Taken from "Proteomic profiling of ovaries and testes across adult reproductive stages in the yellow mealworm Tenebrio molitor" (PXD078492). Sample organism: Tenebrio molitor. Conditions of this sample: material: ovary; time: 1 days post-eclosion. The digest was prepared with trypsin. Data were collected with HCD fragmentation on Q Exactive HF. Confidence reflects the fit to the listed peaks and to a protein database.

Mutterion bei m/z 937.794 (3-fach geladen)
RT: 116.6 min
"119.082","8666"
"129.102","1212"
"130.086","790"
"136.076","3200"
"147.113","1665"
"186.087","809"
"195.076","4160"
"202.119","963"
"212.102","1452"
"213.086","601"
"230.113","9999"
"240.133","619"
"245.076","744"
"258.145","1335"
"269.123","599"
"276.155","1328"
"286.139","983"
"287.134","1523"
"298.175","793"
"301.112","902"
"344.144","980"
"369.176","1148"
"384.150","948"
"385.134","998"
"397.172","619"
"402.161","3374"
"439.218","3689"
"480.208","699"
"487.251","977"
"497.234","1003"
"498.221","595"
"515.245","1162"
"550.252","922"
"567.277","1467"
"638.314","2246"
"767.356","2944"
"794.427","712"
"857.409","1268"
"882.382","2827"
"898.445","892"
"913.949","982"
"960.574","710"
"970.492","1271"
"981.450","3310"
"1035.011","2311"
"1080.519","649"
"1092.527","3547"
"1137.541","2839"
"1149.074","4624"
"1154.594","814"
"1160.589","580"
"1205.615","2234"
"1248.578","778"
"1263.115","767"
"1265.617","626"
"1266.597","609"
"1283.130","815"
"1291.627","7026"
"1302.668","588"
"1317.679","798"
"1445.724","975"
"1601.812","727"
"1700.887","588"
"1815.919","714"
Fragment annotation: 147.11: y1 | 276.16: y2 | 439.22: y3 | 567.28: y4 | 638.31: y5 | 767.36: y6 | 882.38: y7 | 981.45: y8 | 1080.52: y9 | 1137.54: y10 | 857.41: y14++ | 913.95: y15++ | 970.49: y16++ | 1035.01: y17++ | 1092.53: y18++ | 1149.07: y19++ | 1205.62: y20++ | 1263.12: y21++ | 1291.63: y22++ | 230.11: b2 | 287.13: b3 | 402.16: b4 | 515.25: b5 | 129.10: y1-H2O | 130.09: y1-NH3 | 258.15: y2-H2O | 550.25: y4-NH3 | 1248.58: y11-NH3 | 1283.13: y22-NH3++ | 212.10: b2-H2O | 213.09: b2-NH3 | 269.12: b3-H2O | 384.15: b4-H2O | 385.13: b4-NH3 | 497.23: b5-H2O | 498.22: b5-NH3 | 202.12: a2 | 487.25: a5 | 186.09: internal QG | 245.08: internal DE | 286.14: internal GDI | 301.11: internal QGD | 344.14: internal VDE | 136.08: Imm-Y
Candidate: TQGDILDEILREYQGVVDEAQYEK (99%)
Mods: none
Cleavages seen: 19 of 23
Measured neutral mass: 2810.360 Da